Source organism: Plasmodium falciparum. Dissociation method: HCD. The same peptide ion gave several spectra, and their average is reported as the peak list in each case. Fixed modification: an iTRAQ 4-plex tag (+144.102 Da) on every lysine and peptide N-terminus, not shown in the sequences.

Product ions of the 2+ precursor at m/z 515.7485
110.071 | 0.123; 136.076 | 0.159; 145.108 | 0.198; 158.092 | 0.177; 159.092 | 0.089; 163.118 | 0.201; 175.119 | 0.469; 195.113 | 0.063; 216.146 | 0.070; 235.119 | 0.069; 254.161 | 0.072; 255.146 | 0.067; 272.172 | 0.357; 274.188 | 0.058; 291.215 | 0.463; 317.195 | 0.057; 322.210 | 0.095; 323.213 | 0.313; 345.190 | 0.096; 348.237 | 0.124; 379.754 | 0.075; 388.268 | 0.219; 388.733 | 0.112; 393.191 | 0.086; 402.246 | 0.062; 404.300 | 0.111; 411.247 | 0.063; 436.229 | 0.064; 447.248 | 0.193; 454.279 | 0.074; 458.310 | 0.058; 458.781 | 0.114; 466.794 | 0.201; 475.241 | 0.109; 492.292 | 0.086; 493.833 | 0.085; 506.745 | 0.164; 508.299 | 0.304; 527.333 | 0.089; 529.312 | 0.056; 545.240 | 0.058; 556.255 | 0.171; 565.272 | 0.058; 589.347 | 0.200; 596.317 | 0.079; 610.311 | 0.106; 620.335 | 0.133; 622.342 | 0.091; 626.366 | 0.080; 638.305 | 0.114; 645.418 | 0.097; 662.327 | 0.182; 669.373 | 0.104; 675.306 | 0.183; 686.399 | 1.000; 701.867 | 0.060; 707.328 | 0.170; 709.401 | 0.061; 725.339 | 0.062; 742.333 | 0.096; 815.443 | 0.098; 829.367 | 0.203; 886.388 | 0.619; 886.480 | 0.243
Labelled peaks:
ion	m/z
Y immonium	136.076
tag ion	145.108
y1-NH3	158.092
W immonium	159.092
y1	175.119
y3	393.191
a3	447.248
b3	475.241
precursor-H2O²⁺	506.745
y4	556.255
a4	610.311
b4	638.305
b5-H2O	707.328
b5	725.339
y5	742.333
y6	829.367
Proposed sequence: GSWYSMR (99%)
Formula: C43[13C]3H67N12[15N]O12S | Share of listed intensity explained: 26% | Backbone bonds with an ion: 6 of 6 | Residues the ladder does not order: none